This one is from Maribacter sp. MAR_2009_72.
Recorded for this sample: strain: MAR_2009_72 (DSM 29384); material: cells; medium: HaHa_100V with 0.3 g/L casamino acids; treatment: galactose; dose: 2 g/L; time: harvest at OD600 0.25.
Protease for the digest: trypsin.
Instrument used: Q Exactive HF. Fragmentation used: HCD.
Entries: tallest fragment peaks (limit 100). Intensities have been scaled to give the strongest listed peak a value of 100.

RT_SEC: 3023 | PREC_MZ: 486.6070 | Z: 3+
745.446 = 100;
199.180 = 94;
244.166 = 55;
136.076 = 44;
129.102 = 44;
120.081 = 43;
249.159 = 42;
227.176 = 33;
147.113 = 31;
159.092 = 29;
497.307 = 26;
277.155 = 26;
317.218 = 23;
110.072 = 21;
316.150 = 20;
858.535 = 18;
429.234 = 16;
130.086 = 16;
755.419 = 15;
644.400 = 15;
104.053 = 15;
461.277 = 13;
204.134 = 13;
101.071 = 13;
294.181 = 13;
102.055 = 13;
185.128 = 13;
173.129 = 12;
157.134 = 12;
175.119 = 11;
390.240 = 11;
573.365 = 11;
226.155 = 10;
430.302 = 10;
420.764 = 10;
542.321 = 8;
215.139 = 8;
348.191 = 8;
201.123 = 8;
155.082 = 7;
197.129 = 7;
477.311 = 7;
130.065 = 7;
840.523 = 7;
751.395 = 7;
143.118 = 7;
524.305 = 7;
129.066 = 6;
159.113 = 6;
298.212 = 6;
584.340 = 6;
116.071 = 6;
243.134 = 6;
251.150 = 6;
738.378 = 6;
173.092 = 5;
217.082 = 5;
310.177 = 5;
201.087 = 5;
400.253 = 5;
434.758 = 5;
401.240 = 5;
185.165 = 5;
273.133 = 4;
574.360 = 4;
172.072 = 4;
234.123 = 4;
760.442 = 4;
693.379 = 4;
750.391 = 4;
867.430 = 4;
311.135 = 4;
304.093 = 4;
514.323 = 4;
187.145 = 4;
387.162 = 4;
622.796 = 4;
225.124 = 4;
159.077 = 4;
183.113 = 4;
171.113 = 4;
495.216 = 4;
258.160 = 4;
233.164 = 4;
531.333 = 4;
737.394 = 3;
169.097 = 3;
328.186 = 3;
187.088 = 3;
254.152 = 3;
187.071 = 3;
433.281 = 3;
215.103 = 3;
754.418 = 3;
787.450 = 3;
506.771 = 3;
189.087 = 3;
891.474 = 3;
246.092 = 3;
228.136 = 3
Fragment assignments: [(102.055, "immonium E"), (129.102, "y(1)-H2O"), (130.086, "y(1)-NH3"), (136.076, "immonium Y"), (147.113, "y(1)"), (226.155, "y(2)-H2O"), (244.166, "y(2)"), (249.159, "y(5)++"), (254.152, "internal-PGV"), (277.155, "b(2)"), (298.212, "internal-LAL"), (348.191, "internal-YLA"), (390.240, "b(3)"), (400.253, "y(4)"), (433.281, "a(4)"), (461.277, "b(4)"), (497.307, "y(5)"), (574.360, "b(5)"), (584.340, "y(6)"), (737.394, "y(8)-H2O"), (738.378, "y(8)-NH3"), (867.430, "y(9)-NH3")]
Ranking:
1) IYLALEGNSPGVPK, probability 0.99
Modified residues: none | Theoretical neutral mass: 1456.7926 Da | Precursor mass error: +4.5 ppm | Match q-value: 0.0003 | Order taken from the database: I1-Y2, E6-N8, G11-V12